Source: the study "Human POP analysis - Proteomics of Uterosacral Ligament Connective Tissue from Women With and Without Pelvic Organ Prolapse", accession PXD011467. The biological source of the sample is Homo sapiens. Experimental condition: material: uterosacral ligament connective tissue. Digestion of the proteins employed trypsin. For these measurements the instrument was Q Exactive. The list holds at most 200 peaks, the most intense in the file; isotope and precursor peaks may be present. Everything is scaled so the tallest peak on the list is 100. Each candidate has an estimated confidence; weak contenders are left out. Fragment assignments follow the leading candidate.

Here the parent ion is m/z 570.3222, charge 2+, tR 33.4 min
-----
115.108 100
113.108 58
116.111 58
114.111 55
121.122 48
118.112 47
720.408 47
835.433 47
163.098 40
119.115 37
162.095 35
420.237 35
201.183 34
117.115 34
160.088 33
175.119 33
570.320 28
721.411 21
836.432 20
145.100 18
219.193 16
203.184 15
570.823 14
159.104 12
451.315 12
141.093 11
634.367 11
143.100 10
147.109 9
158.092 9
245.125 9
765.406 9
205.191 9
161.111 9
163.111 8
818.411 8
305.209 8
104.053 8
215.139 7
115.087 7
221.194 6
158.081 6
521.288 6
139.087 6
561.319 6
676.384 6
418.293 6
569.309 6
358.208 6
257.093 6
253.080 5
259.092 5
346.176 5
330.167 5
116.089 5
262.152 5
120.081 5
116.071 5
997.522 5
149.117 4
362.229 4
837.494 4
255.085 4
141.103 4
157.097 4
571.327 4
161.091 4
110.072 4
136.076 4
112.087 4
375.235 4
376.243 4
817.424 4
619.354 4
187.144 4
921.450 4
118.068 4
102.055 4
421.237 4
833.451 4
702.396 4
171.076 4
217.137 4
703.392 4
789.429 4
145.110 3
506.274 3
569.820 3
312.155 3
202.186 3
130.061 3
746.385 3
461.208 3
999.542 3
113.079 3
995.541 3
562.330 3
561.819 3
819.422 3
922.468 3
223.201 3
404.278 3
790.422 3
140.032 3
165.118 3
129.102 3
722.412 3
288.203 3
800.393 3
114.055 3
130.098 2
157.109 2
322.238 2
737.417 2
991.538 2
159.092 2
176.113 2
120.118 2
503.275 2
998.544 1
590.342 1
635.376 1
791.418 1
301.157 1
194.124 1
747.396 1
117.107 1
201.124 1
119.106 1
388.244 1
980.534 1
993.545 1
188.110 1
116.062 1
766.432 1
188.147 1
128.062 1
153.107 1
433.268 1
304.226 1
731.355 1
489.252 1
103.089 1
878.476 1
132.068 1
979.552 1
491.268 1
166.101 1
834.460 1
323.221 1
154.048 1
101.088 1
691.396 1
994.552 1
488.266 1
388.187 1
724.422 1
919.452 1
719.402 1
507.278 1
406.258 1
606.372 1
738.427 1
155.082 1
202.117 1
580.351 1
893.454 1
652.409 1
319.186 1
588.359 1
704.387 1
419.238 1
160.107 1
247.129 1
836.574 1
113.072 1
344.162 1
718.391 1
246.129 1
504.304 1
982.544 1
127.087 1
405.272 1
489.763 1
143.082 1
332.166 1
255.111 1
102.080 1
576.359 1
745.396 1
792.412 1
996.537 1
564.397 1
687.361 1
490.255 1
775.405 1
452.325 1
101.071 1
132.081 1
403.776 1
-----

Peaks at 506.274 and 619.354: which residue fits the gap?
For a gap of 113.080, the match is leucine or isoleucine (L/I), with residue mass 113.084.

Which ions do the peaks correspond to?
y1+ +R 175.119
y2+ +S 262.152
y3+ +I 375.235
y4+ +M 506.274
y5+ +L 619.354
y6+ +T 720.408
b1+ +(itraq8)-D 420.237
b2+ +T 521.288
b3+ +L 634.367
b4+ +M 765.406
y1-H2O+ 157.109
y1-NH3+ 158.092
y2-NH3+ 245.125
y3-NH3+ 358.208
y4-H2O+ 488.266
y4-NH3+ 489.252
y6-H2O+ 702.396
b2-H2O+ 503.275
a3+ 606.372
a4+ 737.417
precursor-H2O++ 561.319
precursor++ 570.320
int MIS 332.166
int TLM 346.176
immonium M 104.053
immonium R-NH3 112.087
whole tag 305.209
reporter ion 113.108
reporter ion 114.111
reporter ion 115.108
reporter ion 116.111
reporter ion 117.107
reporter ion 117.115
reporter ion 118.112
reporter ion 119.106
reporter ion 119.115
reporter ion 120.118
reporter ion 121.122
y2-NH3+ M+1 246.129
b1+ M+1 421.237
y4-NH3+ M+1 490.255
y4+ M+1 507.278
precursor-H2O++ M+1 561.819
precursor++ M+1 570.823
precursor++ M+2 571.327
b3+ M+1 635.376
y6+ M+1 721.411
y6+ M+2 722.412
a4+ M+1 738.427

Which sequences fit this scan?
(itraq8)-DTLMISR (98%)

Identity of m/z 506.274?
Ion: y4+. m/z: 506.274. Corresponds to the last 4 residues (MISR), charge 1+.